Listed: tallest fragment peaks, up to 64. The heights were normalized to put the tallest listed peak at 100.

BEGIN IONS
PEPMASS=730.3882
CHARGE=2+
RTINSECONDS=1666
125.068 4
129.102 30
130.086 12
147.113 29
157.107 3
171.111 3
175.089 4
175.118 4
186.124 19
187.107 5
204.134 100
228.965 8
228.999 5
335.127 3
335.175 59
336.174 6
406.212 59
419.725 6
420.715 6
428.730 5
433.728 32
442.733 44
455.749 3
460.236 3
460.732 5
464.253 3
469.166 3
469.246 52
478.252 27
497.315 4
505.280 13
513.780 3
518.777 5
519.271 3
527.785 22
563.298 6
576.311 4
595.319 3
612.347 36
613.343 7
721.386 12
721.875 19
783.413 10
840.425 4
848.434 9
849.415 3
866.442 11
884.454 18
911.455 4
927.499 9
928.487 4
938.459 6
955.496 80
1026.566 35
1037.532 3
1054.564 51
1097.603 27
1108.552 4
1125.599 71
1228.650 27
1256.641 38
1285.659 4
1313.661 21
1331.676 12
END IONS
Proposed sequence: RIQVDGNTAVAMGK
Assignment confidence: 99%
Also possible: -
Modifications: none; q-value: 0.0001; Measured neutral mass: 1458.762 Da; Order not shown by the fragments: R1-V4, G6-N7
Matched peaks: 129.102 y(1)-H2O; 130.086 y(1)-NH3; 147.113 y(1); 171.111 int AV; 186.124 y(2)-H2O; 187.107 y(2)-NH3; 204.134 y(2); 335.175 y(3); 406.212 y(4); 433.728 b(8)-H2O²⁺; 442.733 b(8)²⁺; 469.246 b(9)-H2O²⁺; 478.252 b(9)²⁺; 497.315 b(4); 505.280 y(5); 518.777 b(10)-H2O²⁺; 519.271 b(10)-NH3²⁺; 527.785 b(10)²⁺; 595.319 b(5)-NH3; 612.347 b(5); 721.386 prec-H2O²⁺; 721.875 prec-NH3²⁺; 783.413 b(7); 848.434 y(9); 866.442 b(8)-H2O; 884.454 b(8); 927.499 a(9); 955.496 b(9); 1026.566 a(10); 1037.532 b(10)-NH3; 1054.564 b(10); 1097.603 a(11); 1125.599 b(11); 1228.650 a(12); 1256.641 b(12); 1285.659 y(13)-H2O; 1313.661 b(13)

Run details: Sample details: organism: Metallosphaera javensis; material: whole cells; treatment: none (host monoculture). Protease used: trypsin. The mass spectrometer used was Orbitrap Exploris 480, with HCD as the fragmentation method.